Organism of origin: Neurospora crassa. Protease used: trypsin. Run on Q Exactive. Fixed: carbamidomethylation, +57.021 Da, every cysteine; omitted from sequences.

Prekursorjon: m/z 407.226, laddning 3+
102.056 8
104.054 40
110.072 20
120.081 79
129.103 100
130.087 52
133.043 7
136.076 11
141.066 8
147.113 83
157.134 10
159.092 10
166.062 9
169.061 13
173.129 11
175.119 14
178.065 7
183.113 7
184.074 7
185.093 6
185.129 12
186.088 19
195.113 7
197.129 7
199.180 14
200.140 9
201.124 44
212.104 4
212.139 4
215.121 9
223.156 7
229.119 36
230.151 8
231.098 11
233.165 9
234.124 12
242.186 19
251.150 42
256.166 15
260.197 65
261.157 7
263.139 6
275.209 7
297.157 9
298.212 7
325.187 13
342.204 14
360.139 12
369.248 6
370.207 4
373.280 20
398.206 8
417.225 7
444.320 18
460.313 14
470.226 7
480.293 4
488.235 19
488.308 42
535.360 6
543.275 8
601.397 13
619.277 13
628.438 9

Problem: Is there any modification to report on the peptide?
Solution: Negative.

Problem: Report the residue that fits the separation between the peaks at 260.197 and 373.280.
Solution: The interval measures 113.083 and matches leucine or isoleucine (L/I), residue mass 113.084.

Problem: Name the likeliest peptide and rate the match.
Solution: KTEEMIDLLK
Certainty: firm, 99%
Also possible: none

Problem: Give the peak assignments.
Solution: y1 147.113 | y2 260.197 | y3 373.280 | y4 488.308 | y5 601.397 | b2 230.151 | b4 488.235 | b5 619.277 | y1-H2O 129.103 | y1-NH3 130.087 | y2-H2O 242.186 | b2-H2O 212.139 | b4-H2O 470.226 | internal IDL 342.204 | internal TEE 360.139 | Imm-E 102.056 | Imm-M 104.054

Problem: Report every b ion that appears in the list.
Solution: b2, b4 and b5.

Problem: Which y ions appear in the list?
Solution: y1, y2, y3, y4 and y5.